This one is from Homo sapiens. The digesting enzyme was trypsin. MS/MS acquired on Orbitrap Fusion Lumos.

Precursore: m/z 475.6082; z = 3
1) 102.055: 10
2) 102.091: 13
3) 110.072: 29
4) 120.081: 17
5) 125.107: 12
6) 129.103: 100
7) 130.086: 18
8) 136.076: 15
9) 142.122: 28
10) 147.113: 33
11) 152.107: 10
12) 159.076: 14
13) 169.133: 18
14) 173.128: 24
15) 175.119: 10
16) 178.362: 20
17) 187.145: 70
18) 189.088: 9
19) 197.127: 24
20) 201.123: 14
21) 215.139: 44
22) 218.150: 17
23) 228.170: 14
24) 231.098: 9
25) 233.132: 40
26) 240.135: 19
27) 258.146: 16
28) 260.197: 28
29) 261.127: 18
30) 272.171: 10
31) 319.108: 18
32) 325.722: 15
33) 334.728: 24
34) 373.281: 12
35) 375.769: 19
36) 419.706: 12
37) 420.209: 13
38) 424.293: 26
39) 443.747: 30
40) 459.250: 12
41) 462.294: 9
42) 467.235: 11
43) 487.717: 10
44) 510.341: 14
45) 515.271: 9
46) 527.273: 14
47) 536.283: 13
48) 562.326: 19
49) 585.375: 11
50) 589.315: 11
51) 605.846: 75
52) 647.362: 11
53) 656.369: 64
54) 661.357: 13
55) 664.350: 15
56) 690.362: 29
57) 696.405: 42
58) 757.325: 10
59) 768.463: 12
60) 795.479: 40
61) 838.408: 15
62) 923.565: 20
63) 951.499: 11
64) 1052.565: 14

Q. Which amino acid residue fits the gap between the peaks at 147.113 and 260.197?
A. Gap of 113.084 observed, consistent with residue mass 113.084 for leucine or isoleucine (L/I).

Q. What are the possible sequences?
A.
1. LTSAEKVGEHILK - 0.99

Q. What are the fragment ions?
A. 102.06 [E immonium]; 110.07 [H immonium]; 129.10 [y1-H2O]; 130.09 [y1-NH3]; 147.11 [y1]; 159.08 [internal SA]; 187.15 [y3++]; 189.09 [internal TS]; 197.13 [b2-H2O]; 215.14 [b2]; 228.17 [internal KV]; 240.14 [internal EK-H2O]; 258.15 [internal EK]; 260.20 [y2]; 373.28 [y3]; 462.29 [y8++]; 510.34 [y4]; 562.33 [y10++]; 605.85 [y11++]; 647.36 [y12-H2O++]; 656.37 [y12++]; 696.41 [y6]; 795.48 [y7]; 923.57 [y8]